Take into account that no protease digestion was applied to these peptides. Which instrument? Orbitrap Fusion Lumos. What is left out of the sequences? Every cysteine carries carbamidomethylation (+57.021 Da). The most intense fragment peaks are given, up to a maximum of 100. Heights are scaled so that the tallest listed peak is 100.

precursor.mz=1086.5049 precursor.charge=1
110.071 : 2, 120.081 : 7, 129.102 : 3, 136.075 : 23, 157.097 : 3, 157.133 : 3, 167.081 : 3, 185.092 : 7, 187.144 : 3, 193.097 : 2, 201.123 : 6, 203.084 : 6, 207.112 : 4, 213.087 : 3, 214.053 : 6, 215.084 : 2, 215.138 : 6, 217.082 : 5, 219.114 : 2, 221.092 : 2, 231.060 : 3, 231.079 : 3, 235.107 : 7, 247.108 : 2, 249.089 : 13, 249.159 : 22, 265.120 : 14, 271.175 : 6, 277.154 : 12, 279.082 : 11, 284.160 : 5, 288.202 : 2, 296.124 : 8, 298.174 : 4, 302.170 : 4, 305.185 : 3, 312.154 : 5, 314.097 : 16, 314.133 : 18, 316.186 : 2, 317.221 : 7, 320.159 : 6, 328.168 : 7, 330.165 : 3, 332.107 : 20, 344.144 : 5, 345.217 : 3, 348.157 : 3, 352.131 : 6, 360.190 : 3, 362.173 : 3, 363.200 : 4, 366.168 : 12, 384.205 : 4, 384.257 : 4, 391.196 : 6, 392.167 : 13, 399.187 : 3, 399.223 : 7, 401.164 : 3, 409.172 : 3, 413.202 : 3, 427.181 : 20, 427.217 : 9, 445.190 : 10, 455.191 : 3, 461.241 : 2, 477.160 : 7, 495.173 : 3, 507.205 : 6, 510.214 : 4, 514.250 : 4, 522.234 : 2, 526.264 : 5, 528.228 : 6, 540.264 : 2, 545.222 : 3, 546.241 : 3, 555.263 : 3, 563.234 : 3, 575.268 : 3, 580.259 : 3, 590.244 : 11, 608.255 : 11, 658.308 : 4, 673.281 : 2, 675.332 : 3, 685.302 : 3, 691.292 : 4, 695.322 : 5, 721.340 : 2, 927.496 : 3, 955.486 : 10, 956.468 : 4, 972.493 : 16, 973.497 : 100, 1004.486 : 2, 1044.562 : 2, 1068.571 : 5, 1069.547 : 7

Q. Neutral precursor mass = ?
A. 1085.498 Da, i.e. (m/z − 1.00728) × 1.

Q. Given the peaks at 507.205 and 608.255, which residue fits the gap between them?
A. For a gap of 101.050, the match is threonine (T), with residue mass 101.048.

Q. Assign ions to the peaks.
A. {"265.12": "y2", "366.17": "y3", "695.32": "y6", "277.15": "b2", "507.21": "b4", "608.26": "b5", "721.34": "b6", "201.12": "y2-64", "247.11": "y2-18", "302.17": "y3-64", "348.16": "y3-18", "461.24": "y4-18", "590.24": "b5-18", "249.16": "a2", "580.26": "a5", "136.08": "Imm-Y"}

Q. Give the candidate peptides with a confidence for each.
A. YIDDTLTM(ox)V - high, 99%

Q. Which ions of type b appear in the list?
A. b2, b4, b5 and b6.